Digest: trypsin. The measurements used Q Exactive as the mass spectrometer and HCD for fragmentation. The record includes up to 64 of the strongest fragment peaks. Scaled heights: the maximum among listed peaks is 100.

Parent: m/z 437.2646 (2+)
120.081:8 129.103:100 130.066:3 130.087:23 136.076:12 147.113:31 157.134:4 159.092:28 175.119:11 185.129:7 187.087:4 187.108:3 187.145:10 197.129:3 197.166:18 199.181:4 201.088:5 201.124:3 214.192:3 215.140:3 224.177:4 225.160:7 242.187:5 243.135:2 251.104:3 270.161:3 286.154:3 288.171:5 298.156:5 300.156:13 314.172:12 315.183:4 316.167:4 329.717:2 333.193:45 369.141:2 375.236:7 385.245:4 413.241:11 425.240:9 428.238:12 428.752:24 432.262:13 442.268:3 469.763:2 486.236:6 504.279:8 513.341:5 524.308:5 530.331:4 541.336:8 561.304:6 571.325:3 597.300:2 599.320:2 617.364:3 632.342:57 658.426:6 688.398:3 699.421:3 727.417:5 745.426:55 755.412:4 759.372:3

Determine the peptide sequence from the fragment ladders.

Precursor: m/z 437.2646; charge: 2+; neutral mass: 872.515 Da.

Series: y; read from: C-terminus; start: water plus a proton (19.018):
y1 147.113: +128.095 = K
y2 333.193: +186.080 = W
y3 432.262: +99.069 = V
y4 561.304: +129.042 = E
y5 632.342: +71.038 = A
y6 745.426: +113.084 = L/I
Remaining mass between the last y ion and MH+: 128.10 = K

The b-ion series, read from the N-terminus, with a start of 1.007 (one proton):
b2 242.187: +241.180 = a gap, perhaps K + L/I
b4 442.268: +200.081 = a gap, perhaps A + E
b5 541.336: +99.068 = V
b6 727.417: +186.081 = W
Beyond the last b ion, up to the whole peptide (MH+, less water): 128.09 = K

Matched to KLAEVWK, 872.512 Da calc. Caveat: nothing in these steps tells L from I.

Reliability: almost certain, 99%
Peak labels:
* 129.103 = y1-H2O
* 130.087 = y1-NH3
* 147.113 = y1
* 157.134 = internal-LA-CO
* 159.092 = immonium W
* 185.129 = internal-LA
* 201.088 = internal-AE
* 214.192 = a2
* 224.177 = b2-H2O
* 225.160 = b2-NH3
* 242.187 = b2
* 286.154 = internal-VW
* 300.156 = internal-AEV
* 314.172 = internal-LAE
* 315.183 = y2-H2O
* 316.167 = y2-NH3
* 333.193 = y2
* 413.241 = internal-LAEV
* 425.240 = b4-NH3
* 428.752 = prec-NH3^2
* 432.262 = y3
* 442.268 = b4
* 486.236 = internal-AEVW
* 513.341 = a5
* 524.308 = b5-NH3
* 541.336 = b5
* 561.304 = y4
* 632.342 = y5
* 699.421 = a6
* 727.417 = b6
* 745.426 = y6